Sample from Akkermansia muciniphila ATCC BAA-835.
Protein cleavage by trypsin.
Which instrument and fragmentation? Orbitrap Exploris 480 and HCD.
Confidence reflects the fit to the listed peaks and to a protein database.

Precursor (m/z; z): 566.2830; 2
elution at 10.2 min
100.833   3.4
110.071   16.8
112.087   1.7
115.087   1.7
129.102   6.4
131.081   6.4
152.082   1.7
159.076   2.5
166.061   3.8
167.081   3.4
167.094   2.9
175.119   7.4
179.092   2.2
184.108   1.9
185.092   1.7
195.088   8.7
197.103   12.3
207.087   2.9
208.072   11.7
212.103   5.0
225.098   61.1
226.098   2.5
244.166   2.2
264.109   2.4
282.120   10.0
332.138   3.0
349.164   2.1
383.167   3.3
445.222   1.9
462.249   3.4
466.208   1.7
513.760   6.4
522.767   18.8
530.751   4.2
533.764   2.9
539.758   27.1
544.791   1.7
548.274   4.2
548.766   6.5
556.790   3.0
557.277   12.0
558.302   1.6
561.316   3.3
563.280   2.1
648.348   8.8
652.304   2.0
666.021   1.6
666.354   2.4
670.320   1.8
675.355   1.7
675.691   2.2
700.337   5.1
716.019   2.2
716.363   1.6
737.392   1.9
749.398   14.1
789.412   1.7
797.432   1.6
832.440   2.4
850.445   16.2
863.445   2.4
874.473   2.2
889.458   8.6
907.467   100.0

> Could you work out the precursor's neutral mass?
1130.551 Da, i.e. (m/z − 1.00728) × 2.

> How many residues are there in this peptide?
10 residues long.

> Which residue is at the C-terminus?
R, arginine.

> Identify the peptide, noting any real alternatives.
SHGTTSVLC[Propionamide]R
Probability correct: 90%

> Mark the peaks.
110.07 immonium H; 112.09 immonium R-NH3; 131.08 int(GT-CO); 159.08 int(GT); 167.09 int(HG-CO); 175.12 y1; 195.09 int(HG); 197.10 a2; 207.09 b2-H2O; 225.10 b2; 264.11 b3-H2O; 282.12 b3; 332.14 y2-NH3; 349.16 y2; 383.17 b4; 445.22 y3-NH3; 462.25 y3; 466.21 b5-H2O; 513.76 y9-H2O++; 522.77 y9++; 557.28 prec-H2O++; 561.32 y4; 648.35 y5; 652.30 b7-H2O; 670.32 b7; 749.40 y6; 832.44 y7-H2O; 850.45 y7; 889.46 y8-H2O; 907.47 y8

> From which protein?
UDP-galactopyranose mutase (Amuc_1072, B2UR13), residues 278 to 287.

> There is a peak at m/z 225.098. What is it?
The m/z 225.098 peak is b2, meaning the first 2 residues (SH), charge 1+.